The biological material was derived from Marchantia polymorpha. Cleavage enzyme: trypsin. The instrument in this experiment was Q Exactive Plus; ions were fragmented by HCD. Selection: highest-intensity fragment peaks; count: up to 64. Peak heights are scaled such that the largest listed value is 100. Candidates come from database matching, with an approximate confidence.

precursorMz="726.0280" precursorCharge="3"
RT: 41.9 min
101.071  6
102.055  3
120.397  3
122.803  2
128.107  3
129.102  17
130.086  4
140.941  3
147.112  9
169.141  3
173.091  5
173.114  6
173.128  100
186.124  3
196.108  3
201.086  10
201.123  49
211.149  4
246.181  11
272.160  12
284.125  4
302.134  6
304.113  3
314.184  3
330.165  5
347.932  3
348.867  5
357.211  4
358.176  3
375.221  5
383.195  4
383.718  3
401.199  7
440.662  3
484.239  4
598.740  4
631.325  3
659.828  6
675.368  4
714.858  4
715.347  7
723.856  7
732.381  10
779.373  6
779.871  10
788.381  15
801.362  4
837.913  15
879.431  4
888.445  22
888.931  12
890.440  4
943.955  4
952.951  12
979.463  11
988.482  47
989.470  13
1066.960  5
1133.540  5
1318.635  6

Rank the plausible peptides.
TVAETVEQGKENGTGSNVEVK
Assignment confidence: confident, 99%

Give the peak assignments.
y1 (147.112), y2 (246.181), y3 (375.221), y6 (675.368), y7 (732.381), y9 (890.440), y11 (1133.540), y12++ (631.325), y13 (1318.635), y13++ (659.828), y14++ (723.856), y15++ (788.381), y16++ (837.913), y17++ (888.445), y18++ (952.951), y19++ (988.482), b2 (201.123), b3 (272.160), b4 (401.199), y1-H2O (129.102), y1-NH3 (130.086), y3-H2O (357.211), y7-NH3++ (358.176), y14-H2O++ (714.858), y14-NH3++ (715.347), y15-H2O++ (779.373), y15-NH3++ (779.871), y17-H2O++ (879.431), y18-H2O++ (943.955), y19-H2O++ (979.463), b4-H2O (383.195), b5-H2O (484.239), a2 (173.128), int AE-CO (173.091), int GK (186.124), int AE (201.086), int AET-H2O (284.125), int AET (302.134), int ETV (330.165), Q immonium (101.071), E immonium (102.055)

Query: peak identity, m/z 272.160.
m/z 272.160: b3, the first 3 residues (TVA), charge 1+.

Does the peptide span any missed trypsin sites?
Uncut after K10; total 1.